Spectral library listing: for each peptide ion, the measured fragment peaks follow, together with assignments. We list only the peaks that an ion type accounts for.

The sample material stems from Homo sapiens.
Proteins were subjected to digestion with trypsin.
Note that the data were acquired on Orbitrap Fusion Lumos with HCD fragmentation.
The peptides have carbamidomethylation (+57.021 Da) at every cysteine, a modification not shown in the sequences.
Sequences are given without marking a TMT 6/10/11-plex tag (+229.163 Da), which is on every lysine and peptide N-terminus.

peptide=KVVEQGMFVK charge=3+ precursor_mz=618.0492
120.081 18 immonium F
230.170 84 cleaved tag
294.218 29 b1(2+)
343.753 51 b2(2+)
376.276 100 y1
393.287 50 b3(2+)
457.808 67 b4(2+)
475.345 62 y2
521.838 48 b5(2+)
550.348 83 b6(2+)
587.429 19 b1
612.378 39 parent-17(3+)
612.709 59 parent-17(3+) 13C
615.868 54 b7(2+)
616.369 55 b7(2+) 13C
622.413 68 y3
686.497 10 b2
689.401 30 b8(2+)
738.936 9 b9(2+)
739.435 15 b9(2+) 13C
753.451 21 y4
785.564 10 b3
810.474 51 y5
914.607 17 b4
921.509 12 y6-17
938.531 22 y6
1042.671 6 b5
1067.573 25 y7
1099.685 11 b6
1100.687 13 b6 13C
1166.643 13 y8
1167.647 13 y8 13C
1202.728 6 a7
1230.731 9 b7
1231.733 10 b7 13C
1265.727 8 y9
1377.804 7 b8
How sure: very high